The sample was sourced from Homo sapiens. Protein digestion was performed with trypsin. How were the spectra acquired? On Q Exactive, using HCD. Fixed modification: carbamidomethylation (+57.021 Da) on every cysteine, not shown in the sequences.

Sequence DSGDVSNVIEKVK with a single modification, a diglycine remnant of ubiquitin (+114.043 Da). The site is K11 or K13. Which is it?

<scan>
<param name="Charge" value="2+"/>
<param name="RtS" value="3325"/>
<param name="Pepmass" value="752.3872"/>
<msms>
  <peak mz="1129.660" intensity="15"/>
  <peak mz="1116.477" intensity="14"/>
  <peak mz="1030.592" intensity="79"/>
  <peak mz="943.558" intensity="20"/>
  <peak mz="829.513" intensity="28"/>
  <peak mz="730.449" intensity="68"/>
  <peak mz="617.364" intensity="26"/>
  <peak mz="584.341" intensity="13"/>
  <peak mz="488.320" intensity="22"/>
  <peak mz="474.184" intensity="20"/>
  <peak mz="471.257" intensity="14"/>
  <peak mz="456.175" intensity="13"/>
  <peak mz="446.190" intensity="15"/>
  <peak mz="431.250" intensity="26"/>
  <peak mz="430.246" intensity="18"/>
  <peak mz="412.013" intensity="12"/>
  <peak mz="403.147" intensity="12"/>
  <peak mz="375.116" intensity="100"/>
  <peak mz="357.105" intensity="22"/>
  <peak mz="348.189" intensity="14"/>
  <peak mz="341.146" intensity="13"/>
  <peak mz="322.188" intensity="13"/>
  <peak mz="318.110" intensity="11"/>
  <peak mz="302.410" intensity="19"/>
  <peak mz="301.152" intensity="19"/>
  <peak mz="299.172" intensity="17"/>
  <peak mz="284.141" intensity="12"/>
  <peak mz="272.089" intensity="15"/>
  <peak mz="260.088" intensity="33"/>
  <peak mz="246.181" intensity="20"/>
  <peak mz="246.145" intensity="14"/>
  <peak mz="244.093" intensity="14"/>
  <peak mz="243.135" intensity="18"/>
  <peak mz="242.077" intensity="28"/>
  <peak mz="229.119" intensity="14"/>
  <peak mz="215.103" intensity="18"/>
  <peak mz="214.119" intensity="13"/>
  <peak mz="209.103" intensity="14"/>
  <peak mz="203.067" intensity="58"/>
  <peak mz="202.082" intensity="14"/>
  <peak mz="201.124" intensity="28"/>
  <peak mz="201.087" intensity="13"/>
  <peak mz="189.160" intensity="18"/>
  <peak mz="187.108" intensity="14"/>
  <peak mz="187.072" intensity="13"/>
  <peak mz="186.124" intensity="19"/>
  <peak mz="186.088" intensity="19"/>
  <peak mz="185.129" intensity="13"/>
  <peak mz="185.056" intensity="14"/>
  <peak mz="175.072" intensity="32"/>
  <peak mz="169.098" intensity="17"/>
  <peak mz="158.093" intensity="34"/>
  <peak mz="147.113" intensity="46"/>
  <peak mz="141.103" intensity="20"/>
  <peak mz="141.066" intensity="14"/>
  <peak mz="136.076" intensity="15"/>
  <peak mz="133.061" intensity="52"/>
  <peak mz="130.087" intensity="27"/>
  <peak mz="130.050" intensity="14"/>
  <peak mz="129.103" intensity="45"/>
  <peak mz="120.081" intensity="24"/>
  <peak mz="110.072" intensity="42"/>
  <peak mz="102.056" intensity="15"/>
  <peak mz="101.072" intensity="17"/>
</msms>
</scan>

K11 bears the modification, and the peptide is DSGDVSNVIEK[GG]VK. ion(s): y1 at 147.113 and y2 at 246.181 | fits: K11 | does not fit: K13.

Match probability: 0.99
Labelled peaks: imm E = 102.056; y1-H2O = 129.103; y1-NH3 = 130.087; y1 = 147.113; int VS-H2O = 169.098; a2 = 175.072; b2-H2O = 185.056; int NV-CO = 186.124; int VS = 187.108; int SN = 202.082; b2 = 203.067; int NV = 214.119; int DV = 215.103; b3-H2O = 242.077; int IE = 243.135; y2 = 246.181; b3 = 260.088; int VSN = 301.152; b4-H2O = 357.105; b4 = 375.116; a5 = 446.190; b5-H2O = 456.175; int EK[GG]V = 471.257; b5 = 474.184; y3 = 488.320; int VIEK[GG] = 584.341; y4 = 617.364; y5 = 730.449; y6 = 829.513; y7 = 943.558; y8 = 1030.592; y9 = 1129.660